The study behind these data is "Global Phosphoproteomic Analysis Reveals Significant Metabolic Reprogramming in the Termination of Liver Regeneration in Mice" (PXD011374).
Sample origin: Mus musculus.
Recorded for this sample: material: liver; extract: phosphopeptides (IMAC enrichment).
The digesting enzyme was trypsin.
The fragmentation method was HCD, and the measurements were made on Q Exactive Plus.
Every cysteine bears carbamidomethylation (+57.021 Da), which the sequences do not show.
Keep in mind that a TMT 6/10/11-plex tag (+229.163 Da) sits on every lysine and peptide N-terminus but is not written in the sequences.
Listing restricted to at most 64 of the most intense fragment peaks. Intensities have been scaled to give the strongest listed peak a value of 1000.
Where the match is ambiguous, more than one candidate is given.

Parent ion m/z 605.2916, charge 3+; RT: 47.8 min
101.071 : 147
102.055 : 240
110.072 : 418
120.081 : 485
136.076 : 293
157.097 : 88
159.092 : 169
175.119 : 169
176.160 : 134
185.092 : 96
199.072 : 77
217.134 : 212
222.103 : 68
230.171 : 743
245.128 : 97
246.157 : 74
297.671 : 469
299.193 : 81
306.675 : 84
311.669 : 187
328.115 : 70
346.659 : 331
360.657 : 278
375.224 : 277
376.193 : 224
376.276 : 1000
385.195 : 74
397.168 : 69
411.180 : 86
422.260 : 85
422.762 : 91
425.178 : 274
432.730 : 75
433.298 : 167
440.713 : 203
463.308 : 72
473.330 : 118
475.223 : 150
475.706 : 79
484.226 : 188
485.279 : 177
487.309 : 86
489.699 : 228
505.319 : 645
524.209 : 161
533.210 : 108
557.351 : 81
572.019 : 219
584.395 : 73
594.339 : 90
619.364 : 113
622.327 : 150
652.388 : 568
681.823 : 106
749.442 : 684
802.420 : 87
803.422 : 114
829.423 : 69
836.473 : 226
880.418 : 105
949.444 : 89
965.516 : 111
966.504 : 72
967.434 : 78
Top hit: S(ph)WHEESPFEK
Match confidence: secure
Mods: phosphorylation on S1 | Elemental formula: C74[13C]8H119N16[15N]2O26P | Monoisotopic mass: 1812.8490 Da | Precursor error: +2.2 ppm | Share of listed intensity explained: 66% | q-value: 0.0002 | Protein: Dual specificity phosphatase 16 (Dusp16, Q6PCP3) | Precursor neutral mass: 1812.853 Da | Order not fixed by the main ion series: W2-H3
What each peak is: {"102.055": "imm. E", "110.072": "imm. H", "120.081": "imm. F", "157.097": "int. SP-CO", "159.092": "imm. W", "185.092": "int. SP", "217.134": "int. PF-CO", "230.171": "intact tag", "245.128": "int. PF", "311.669": "b(3)-H3PO4^2", "360.657": "b(3)^2", "375.224": "y(4)^2", "376.193": "b(4)-H3PO4^2", "376.276": "y(1)", "397.168": "b(1)", "425.178": "b(4)^2", "440.713": "b(5)-H3PO4^2", "484.226": "b(6)-H3PO4^2", "487.309": "y(2)-H2O", "489.699": "b(5)^2", "505.319": "y(2)", "524.209": "b(6)-H2O^2", "533.210": "b(6)^2", "622.327": "b(3)-H3PO4", "652.388": "y(3)", "749.442": "y(4)", "836.473": "y(5)", "880.418": "b(5)-H3PO4", "965.516": "y(6)"}